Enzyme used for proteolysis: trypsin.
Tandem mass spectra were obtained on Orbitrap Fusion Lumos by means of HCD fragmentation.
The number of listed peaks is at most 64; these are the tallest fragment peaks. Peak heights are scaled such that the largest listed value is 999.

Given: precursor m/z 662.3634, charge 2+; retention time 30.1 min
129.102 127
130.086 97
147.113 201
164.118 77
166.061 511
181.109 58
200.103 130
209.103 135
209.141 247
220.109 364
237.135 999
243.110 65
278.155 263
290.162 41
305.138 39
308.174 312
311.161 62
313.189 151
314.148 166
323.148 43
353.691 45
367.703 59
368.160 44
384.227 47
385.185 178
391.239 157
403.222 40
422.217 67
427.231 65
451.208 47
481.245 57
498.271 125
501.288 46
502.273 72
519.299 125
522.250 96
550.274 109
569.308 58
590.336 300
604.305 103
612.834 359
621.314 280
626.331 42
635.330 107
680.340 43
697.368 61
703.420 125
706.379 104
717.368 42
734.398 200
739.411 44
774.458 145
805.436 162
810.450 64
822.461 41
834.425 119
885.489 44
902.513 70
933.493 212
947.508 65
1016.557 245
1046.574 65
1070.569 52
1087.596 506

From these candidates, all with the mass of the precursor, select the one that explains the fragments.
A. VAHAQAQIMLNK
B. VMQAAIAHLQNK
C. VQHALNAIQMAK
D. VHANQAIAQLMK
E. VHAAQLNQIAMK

The answer is D. The counts of b and y ions that match are 5 for A, 2 for B, 5 for C, 23 for D and 11 for E.

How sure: near certain, 99%
Ions assigned:
b2: 237.135
y10: 1087.596
y11^2: 612.834
b3: 308.174
y5: 590.336
b6: 621.314
y2: 278.155
a2: 209.141
y9: 1016.557
b9: 933.493
y1: 147.113
b7: 734.398
int. ANQA: 385.185
int. ANQ: 314.148
b8: 805.436
y3: 391.239
int. QAI: 313.189
y7: 774.458
int. HA: 209.103
int. QA: 200.103
y1-H2O: 129.102
y6: 703.420
y4: 519.299
b5: 550.274
y1-NH3: 130.086
y4-NH3: 502.273
y8: 902.513
b4: 422.217
int. NQ: 243.110
b10: 1046.574
int. NQAI: 427.231
b6^2: 311.161
b7^2: 367.703
int. HA-CO: 181.109
y10-NH3: 1070.569
int. HANQ: 451.208
int. QAIA: 384.227
y4-H2O: 501.288
y8-NH3: 885.489
int. HAN: 323.148
b7-NH3: 717.368
b3-H2O: 290.162
b8^2: 403.222